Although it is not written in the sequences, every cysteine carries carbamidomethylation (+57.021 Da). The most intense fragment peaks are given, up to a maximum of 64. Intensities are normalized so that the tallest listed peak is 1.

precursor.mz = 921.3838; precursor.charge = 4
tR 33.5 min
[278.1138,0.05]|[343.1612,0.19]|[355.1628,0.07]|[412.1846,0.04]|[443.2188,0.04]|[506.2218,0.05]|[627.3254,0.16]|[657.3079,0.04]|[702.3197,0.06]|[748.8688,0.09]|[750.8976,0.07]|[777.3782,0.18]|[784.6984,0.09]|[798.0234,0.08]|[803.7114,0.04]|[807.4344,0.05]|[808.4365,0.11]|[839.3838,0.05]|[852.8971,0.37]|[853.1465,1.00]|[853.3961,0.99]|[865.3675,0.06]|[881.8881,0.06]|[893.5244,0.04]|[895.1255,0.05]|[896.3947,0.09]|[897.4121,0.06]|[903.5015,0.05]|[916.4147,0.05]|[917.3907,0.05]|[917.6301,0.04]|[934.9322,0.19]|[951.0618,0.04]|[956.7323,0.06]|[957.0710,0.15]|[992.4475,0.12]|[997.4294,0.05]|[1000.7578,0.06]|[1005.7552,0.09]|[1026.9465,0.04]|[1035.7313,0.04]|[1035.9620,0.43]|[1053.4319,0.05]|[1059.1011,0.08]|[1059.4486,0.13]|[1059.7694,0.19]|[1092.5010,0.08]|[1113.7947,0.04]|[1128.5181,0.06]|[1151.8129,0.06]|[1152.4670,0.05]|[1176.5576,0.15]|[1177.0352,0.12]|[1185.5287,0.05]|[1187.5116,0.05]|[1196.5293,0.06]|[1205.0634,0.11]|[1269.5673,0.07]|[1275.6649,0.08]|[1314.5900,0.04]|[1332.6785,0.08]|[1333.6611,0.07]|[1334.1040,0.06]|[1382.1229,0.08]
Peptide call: DLNYCFSGM[+15.9949]SDHRYGDGGSSFQSTTGHCVHMR
Conf.: 90%
Runners-up: none
Modifications: oxidation on M9
Formula: C151H220N48O53S4
Error: +5.0 ppm
Intensity explained: 11%
Bonds covered: 9 of 31
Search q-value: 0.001
From protein: Heterogeneous nuclear ribonucleoprotein H2 (HNRNPH2, P55795)
Protein's organism: Homo sapiens
Neutral mass: 3681.506 Da
Residues whose order the peaks leave open: D1-N3, C5-F21, S23-T24, C28-V29, H30-R32
Peak assignments: 343.1612 b3, 443.2188 y3, 506.2218 b4, 657.3079 y11(2+), 702.3197 y5, 839.3838 y6, 896.3947 y7, 997.4294 y8, 1059.7694 y28(3+), 1185.5287 y10

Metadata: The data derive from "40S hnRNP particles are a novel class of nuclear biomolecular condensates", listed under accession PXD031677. The sample was prepared from Homo sapiens. The protease used was trypsin.